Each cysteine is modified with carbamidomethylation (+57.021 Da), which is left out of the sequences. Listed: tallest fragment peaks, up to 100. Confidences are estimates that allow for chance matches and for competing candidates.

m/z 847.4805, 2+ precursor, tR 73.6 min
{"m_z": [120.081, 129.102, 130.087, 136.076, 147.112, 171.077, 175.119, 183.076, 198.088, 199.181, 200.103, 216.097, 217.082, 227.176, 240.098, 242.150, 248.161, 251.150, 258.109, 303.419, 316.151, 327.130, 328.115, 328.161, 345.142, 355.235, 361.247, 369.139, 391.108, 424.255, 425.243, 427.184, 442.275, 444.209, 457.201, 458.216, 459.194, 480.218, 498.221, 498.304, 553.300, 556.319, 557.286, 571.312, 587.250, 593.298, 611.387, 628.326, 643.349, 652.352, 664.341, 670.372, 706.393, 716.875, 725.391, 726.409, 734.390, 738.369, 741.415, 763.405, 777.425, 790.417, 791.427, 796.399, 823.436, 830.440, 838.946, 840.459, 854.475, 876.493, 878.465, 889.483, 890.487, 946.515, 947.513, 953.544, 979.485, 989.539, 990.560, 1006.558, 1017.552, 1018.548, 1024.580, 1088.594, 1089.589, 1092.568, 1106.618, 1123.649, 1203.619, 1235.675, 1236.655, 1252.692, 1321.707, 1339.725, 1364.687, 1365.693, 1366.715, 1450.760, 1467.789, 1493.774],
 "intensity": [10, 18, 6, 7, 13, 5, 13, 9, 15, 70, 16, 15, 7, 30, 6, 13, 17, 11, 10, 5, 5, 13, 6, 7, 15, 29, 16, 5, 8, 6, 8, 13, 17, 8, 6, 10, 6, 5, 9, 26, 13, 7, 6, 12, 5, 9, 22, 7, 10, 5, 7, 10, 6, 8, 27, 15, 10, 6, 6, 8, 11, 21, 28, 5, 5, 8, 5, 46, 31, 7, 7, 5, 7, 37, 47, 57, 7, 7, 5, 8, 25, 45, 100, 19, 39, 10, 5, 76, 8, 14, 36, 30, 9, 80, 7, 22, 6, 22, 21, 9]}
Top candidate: LIQSEVALNDLHLTK
Match confidence: 0.99
Molecular formula: C75H128N20O24
Theoretical neutral mass: 1692.9410 Da
Intensity explained: 56%
Bond coverage: 13 of 14
Protein match: Thyroid receptor-interacting protein 11 (TRIP11, Q15643)
Residues: 564-578
Organism: Homo sapiens
Observed mass: 1692.946 Da
Peak annotations: {"y1-H2O+": 129.102, "y1-NH3+": 130.087, "y1+": 147.112, "internal QS-H2O": 198.088, "a2+": 199.181, "internal QS": 216.097, "internal SE": 217.082, "b2+": 227.176, "internal IQ": 242.150, "y2+": 248.161, "internal LH": 251.150, "internal SEV": 316.151, "internal QSE-H2O": 327.130, "internal QSE": 345.142, "b3+": 355.235, "y3+": 361.247, "b4-H2O+": 424.255, "b4-NH3+": 425.243, "internal QSEV": 444.209, "internal NDLH": 480.218, "y4+": 498.304, "b5-H2O+": 553.300, "b5+": 571.312, "y5+": 611.387, "b6+": 670.372, "y13-H2O++": 725.391, "y6+": 726.409, "y13++": 734.390, "b7+": 741.415, "y7-NH3+": 823.436, "y7+": 840.459, "y8+": 953.544, "y9+": 1024.580, "y10-NH3+": 1106.618, "y10+": 1123.649, "y11-NH3+": 1235.675, "y11+": 1252.692, "y12-H2O+": 1321.707, "y12+": 1339.725, "y13-NH3+": 1450.760, "y13+": 1467.789}

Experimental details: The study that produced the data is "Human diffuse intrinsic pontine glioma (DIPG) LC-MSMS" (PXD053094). Species: Homo sapiens. The study examines how H3.3K27M oncohistones drive CREB5/ID1 expression to sustain stem-like states in diffuse intrinsic pontine glioma cells, and how CREB5 cooperates with BRG1. Flag-tag immunoprecipitation coupled with mass spectrometry was used to identify interaction partners of a Flag-tagged bait, compared with an empty-vector control. Experimental condition: material: anti-Flag immunoprecipitate from whole-cell lysate; extract: Flag affinity pull-down, SDS-PAGE gel bands. Digestion protease: trypsin. Fragmentation by HCD; spectra measured on Q Exactive HF.